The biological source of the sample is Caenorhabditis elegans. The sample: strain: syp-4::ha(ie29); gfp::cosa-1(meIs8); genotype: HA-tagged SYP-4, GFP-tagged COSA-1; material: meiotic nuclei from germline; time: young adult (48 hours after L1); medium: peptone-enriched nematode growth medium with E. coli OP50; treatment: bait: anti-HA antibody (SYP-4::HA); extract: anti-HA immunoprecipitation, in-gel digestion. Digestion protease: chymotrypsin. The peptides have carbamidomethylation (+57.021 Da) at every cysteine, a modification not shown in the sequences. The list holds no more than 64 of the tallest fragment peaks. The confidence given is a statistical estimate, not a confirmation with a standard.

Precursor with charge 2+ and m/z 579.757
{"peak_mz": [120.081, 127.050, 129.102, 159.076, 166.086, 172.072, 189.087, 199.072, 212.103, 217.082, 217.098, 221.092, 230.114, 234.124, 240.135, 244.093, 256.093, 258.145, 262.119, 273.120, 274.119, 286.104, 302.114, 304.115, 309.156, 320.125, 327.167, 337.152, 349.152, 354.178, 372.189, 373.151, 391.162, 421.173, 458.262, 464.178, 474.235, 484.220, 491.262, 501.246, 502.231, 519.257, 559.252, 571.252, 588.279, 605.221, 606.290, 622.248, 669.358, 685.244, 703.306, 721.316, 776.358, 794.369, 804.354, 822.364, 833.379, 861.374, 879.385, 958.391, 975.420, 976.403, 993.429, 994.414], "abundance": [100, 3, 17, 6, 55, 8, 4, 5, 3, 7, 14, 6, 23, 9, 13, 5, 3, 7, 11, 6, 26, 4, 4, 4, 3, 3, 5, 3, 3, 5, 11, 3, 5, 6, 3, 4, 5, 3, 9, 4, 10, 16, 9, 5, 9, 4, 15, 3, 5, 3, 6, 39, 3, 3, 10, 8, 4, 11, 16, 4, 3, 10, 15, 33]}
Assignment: KENFSDTGNF (confidence 0.99)
Elemental formula: C50H71N13O19 | Calculated monoisotopic mass: 1157.4989 Da | Share of listed intensity explained: 70% | Bond coverage: 8 of 9 | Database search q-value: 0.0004 | Measured neutral mass: 1157.499 Da
Peaks accounted for:
imm F	120.081
int TG	159.076
y(1)	166.086
int GN	172.072
int DT-CO	189.087
int DT-H2O	199.072
int DT	217.082
b(2)-H2O	240.135
int EN	244.093
b(2)	258.145
y(2)-H2O	262.119
int TGN	273.120
int SDT-H2O	286.104
int SDT	304.115
y(3)-NH3	320.125
y(3)	337.152
int NFS	349.152
b(3)-H2O	354.178
b(3)	372.189
int ENF-H2O	373.151
int ENF	391.162
y(4)-NH3	421.173
int NFSD	464.178
a(4)	491.262
b(4)-H2O	501.246
b(4)-NH3	502.231
b(4)	519.257
b(5)-H2O	588.279
b(5)	606.290
y(6)-H2O	622.248
b(6)-H2O	703.306
b(6)	721.316
a(7)	794.369
b(7)-H2O	804.354
b(7)	822.364
b(8)-H2O	861.374
b(8)	879.385
b(9)-H2O	975.420
b(9)-NH3	976.403
b(9)	993.429